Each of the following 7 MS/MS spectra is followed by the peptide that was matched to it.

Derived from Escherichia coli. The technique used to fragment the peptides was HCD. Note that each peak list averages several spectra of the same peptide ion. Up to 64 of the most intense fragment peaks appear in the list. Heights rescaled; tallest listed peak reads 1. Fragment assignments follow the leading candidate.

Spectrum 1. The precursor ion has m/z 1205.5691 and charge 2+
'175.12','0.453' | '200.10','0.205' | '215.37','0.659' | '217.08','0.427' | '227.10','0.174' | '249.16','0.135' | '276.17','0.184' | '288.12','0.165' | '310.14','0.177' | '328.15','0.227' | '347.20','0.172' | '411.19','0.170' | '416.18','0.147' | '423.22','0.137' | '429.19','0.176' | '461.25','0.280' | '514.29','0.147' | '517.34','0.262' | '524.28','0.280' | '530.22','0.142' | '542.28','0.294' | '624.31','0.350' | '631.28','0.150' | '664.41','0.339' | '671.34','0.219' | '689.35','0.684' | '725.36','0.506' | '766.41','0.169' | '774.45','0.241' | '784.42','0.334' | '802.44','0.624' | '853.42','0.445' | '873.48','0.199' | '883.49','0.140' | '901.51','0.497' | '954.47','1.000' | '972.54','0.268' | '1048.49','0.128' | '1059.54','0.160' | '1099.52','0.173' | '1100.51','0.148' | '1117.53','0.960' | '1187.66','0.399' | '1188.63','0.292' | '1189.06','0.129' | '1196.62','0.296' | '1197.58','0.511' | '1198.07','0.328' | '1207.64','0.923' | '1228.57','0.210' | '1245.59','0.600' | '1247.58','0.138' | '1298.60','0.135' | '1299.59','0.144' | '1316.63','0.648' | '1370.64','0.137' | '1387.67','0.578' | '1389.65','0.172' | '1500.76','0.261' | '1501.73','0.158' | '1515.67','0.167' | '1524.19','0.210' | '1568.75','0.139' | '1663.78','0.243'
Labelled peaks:
mz,ion
175.12,y1
276.17,y2
347.20,y3
461.25,y4
624.31,y5
725.36,y6
853.42,y7
954.47,y8
1117.53,y9
1245.59,y10
1316.63,y11
1387.67,y12
1500.76,y13
1099.52,y9-H2O
1100.51,y9-NH3
1228.57,y10-NH3
1298.60,y11-H2O
1299.59,y11-NH3
1370.64,y12-NH3
Sequences that fit:
1. [Propionyl]-YDANNIYLAAQYTQTYNATR: secure, 99%
Backbone bonds with an ion: 13 of 19 | Organism: Escherichia coli

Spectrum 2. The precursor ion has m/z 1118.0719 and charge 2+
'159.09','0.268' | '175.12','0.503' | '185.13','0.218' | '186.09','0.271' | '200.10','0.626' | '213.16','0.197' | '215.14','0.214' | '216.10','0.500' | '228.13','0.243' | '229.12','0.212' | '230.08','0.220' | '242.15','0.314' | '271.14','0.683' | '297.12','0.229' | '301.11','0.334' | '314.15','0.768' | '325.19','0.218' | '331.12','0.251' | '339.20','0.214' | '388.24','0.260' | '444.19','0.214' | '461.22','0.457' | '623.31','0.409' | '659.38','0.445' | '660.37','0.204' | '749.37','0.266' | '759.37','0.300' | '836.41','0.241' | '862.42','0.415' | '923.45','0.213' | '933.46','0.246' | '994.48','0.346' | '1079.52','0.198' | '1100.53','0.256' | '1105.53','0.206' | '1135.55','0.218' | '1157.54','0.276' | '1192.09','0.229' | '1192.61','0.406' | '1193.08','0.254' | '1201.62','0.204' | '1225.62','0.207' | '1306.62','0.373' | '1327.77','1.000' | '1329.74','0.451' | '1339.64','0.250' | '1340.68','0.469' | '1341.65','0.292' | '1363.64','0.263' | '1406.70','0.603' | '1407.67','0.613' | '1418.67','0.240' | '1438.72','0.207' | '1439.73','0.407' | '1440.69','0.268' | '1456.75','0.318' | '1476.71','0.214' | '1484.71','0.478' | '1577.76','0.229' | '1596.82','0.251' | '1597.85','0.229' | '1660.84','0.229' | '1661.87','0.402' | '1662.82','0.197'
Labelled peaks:
mz,ion
659.38,y6
1661.87,y15
186.09,b2
314.15,b3
461.22,b4
1597.85,y15-CH4SO
297.12,b3-NH3
444.19,b4-NH3
1100.53,b10-NH3
Sequences that fit:
1. ANQFLGM[Oxidation]EPLPTF[Deamidated]IANDVIK: probable, 85%
2. none of these: outside chance, 15%
Backbone bonds with an ion: 5 of 19 | Organism: Escherichia coli

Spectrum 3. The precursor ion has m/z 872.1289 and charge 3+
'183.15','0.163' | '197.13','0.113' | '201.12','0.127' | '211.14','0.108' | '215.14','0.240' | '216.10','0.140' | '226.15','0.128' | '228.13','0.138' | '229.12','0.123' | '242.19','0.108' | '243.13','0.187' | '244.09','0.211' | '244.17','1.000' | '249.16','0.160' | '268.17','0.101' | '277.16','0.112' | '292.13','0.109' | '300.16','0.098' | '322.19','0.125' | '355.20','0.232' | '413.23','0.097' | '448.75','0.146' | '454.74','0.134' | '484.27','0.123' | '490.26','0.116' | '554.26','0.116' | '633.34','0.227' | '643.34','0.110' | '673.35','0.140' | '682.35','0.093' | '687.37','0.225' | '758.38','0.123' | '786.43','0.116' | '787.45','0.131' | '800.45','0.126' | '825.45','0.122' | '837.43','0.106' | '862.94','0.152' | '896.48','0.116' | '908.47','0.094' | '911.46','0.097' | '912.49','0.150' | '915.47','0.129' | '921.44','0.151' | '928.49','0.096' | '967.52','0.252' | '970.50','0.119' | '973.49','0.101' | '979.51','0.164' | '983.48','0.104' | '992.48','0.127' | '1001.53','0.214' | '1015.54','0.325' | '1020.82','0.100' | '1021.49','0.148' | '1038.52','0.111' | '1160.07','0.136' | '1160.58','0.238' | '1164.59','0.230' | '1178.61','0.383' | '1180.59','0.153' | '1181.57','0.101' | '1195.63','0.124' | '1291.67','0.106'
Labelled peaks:
mz,ion
244.17,y2
673.35,y6
786.43,y7
1015.54,y9
1178.61,y10
825.45,b8
413.23,b8^2+
896.48,b9
448.75,b9^2+
967.52,b10
484.27,b10^2+
1195.63,b12
226.15,y2-H2O
979.51,y18-NH3^2+
268.17,b3-H2O
300.16,int. ALD
355.20,int. KPE
554.26,int. PEGQAA
Sequences that fit:
1. ATLKPEGQAALDQLYSQ[Methyl]LSNLDPK: probable, 90%
Backbone bonds with an ion: 9 of 23 | Organism: Escherichia coli

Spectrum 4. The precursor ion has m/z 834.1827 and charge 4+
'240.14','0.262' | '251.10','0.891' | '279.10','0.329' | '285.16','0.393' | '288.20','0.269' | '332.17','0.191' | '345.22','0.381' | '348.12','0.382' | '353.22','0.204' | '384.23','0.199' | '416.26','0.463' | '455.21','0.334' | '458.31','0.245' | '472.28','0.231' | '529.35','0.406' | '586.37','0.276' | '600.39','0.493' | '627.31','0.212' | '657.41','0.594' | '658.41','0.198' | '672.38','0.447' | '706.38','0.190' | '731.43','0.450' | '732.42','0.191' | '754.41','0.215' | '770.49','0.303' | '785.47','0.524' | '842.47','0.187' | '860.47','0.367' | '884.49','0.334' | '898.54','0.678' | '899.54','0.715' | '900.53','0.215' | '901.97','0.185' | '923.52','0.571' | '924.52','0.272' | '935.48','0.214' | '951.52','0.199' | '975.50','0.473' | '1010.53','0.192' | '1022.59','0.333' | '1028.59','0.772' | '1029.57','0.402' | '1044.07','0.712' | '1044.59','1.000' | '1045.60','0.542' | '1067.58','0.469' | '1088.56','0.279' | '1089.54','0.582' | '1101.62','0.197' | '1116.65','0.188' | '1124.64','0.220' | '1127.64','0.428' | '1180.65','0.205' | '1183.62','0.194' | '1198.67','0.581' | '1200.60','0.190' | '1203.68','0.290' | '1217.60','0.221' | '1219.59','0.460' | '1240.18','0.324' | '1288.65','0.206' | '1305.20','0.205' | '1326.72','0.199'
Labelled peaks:
mz,ion
672.38,y6
785.47,y7
898.54,y8
1045.60,y9
1116.65,y10
1203.68,y11
706.38,y13^2+
1044.07,y19^2+
279.10,b2
1028.59,y9-NH3
348.12,b3-H2O
251.10,a2
899.54,y8 13C
1044.59,y19^2+ 13C
Sequences that fit:
1. DYSFLVMDYLPPRPLDAHSAFILGQQIAR: probable, 90%
Backbone bonds with an ion: 9 of 28 | Organism: Escherichia coli

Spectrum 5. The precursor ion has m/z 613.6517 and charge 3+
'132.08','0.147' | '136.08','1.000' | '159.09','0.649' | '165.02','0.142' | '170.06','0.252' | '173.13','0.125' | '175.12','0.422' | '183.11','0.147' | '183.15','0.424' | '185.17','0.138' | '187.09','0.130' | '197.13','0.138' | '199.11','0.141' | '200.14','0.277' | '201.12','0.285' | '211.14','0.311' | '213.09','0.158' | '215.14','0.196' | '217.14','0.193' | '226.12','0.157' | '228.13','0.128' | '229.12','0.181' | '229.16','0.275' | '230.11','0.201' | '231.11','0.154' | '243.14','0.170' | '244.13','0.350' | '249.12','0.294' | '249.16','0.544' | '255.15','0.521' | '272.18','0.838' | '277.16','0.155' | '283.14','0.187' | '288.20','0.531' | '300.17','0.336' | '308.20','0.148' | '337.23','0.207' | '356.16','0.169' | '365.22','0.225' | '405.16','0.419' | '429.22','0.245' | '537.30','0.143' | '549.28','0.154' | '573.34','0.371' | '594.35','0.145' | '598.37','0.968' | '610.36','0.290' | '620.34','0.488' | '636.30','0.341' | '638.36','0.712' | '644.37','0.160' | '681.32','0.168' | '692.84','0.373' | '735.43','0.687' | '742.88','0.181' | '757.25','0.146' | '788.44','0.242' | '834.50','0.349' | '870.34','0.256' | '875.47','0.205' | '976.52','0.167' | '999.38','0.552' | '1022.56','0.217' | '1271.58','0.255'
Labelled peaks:
mz,ion
175.12,y1
288.20,y2
598.37,y5
735.43,y6
834.50,y7
300.17,b2
429.22,b3
272.18,a2
159.09,W immonium
Sequences that fit:
1. WLEVLGCGM[Oxidation]VHPNVLR: probable, 90%
Backbone bonds with an ion: 7 of 15 | Organism: Escherichia coli

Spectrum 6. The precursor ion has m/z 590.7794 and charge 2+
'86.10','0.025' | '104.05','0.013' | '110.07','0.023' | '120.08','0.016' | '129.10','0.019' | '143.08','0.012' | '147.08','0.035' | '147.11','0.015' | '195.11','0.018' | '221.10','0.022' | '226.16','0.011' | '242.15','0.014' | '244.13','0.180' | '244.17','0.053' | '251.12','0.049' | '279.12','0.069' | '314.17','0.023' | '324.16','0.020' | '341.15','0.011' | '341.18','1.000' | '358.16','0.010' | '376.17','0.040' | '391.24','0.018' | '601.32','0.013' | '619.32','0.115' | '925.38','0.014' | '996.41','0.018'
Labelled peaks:
mz,ion
147.11,y1
143.08,b2
242.15,b3
129.10,y1-H2O
244.13,y2-H2O
601.32,y6-NH3
86.10,L/I immonium
Sequences that fit:
1. AAVADC[Dioxidation]LAATDK: probable, 90%
Backbone bonds with an ion: 3 of 11 | Organism: Escherichia coli

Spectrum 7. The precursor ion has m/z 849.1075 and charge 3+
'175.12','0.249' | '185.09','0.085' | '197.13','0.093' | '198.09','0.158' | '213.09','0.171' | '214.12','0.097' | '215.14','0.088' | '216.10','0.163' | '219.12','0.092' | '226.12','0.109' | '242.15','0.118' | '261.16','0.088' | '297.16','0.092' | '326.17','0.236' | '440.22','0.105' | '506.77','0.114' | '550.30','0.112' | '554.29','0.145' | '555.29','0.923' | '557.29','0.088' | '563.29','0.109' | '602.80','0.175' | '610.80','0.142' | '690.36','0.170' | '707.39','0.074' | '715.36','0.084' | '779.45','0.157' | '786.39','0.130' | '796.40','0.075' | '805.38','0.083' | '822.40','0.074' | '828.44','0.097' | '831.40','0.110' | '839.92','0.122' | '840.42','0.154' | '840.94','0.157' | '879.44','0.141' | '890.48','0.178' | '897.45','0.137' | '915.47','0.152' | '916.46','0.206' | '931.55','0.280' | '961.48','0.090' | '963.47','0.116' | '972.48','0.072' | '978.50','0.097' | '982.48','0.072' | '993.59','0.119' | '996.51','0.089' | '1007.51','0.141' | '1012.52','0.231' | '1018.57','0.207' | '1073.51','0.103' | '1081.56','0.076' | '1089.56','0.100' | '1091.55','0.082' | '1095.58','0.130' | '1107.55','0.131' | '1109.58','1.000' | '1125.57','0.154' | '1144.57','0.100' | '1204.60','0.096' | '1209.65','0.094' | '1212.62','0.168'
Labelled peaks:
mz,ion
557.29,y4
715.36,y6
828.44,y7
915.47,y8
1012.52,y9
506.77,y9^2+
1109.58,y10
555.29,y10^2+
213.09,b2
326.17,b3
1007.51,b10
897.45,y8-H2O
1091.55,y10-H2O
1204.60,b12-H2O
185.09,a2
226.12,int. PGA
Sequences that fit:
1. DPLPGAQQTVNTV[Oxidation]VPPSLSAHC[Carbamidomethyl]LK: probable, 90%
Backbone bonds with an ion: 9 of 23 | Organism: Escherichia coli